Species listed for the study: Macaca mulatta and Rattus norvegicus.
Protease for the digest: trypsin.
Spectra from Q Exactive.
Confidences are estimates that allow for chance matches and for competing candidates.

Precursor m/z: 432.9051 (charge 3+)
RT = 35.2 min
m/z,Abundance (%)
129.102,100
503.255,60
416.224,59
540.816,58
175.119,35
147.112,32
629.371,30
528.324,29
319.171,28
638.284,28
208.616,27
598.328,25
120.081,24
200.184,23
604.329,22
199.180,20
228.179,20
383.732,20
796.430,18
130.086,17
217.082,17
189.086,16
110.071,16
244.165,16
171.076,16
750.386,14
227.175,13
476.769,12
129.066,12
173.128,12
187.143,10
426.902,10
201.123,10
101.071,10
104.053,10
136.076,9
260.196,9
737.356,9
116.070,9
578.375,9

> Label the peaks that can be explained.
| m/z | ion |
|---|---|
| 175.119 | y1 +R |
| 319.171 | y3 +SG |
| 416.224 | y4 +P |
| 208.616 | y4^2+ |
| 503.255 | y5 +S |
| 796.430 | y8 +PPV |
| 476.769 | y9^2+ +R |
| 540.816 | y10^2+ +K |
| 217.082 | b2 +TD |
| 598.328 | b5 +KRP |
| 189.086 | a2 |
| 426.902 | p-H2O^3+ |

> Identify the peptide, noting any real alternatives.
TDKRPPVSPSGR (confident)

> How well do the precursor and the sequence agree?
Expected m/z 432.9055; deviation -0.9 ppm.

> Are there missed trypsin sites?
missed=1; after K3.

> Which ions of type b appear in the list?
b2 and b5.